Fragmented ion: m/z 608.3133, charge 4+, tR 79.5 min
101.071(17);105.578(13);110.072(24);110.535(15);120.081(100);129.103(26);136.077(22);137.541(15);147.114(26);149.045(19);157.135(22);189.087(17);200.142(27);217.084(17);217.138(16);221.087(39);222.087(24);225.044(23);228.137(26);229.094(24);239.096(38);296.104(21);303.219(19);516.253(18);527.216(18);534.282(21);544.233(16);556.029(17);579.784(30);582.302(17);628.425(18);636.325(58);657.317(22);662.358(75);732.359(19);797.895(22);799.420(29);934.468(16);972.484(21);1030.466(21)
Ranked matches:
1) DTVNNIFQNLLETEHPFDRK, good
Mods: none
Precursor mass error: +10.9 ppm
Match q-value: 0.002
Source protein: Presequence protease, mitochondrial (CYM1, P32898)
Residues: 379-398
Neutral mass: 2429.224 Da
Peak annotations:
- 101.07: Imm-Q
- 110.07: Imm-H
- 120.08: Imm-F
- 129.10: y1-18
- 147.11: y1
- 189.09: a2
- 200.14: internal-NI-28
- 217.08: b2
- 228.14: internal-NI
- 229.09: internal-NN
- 303.22: y2
- 527.22: b5-17
- 544.23: b5
- 579.78: y9(2+)
- 636.33: y10(2+)
- 657.32: b6
- 662.36: y5
- 799.42: y6

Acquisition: Sampled organism(s): Saccharomyces cerevisiae. Conditions of this sample: material: mitochondria; genotype: fmp40 deletion; method: Orbitrap Exploris 480, DDA positive mode. The enzyme used for digestion was trypsin. Method used for fragmentation: HCD.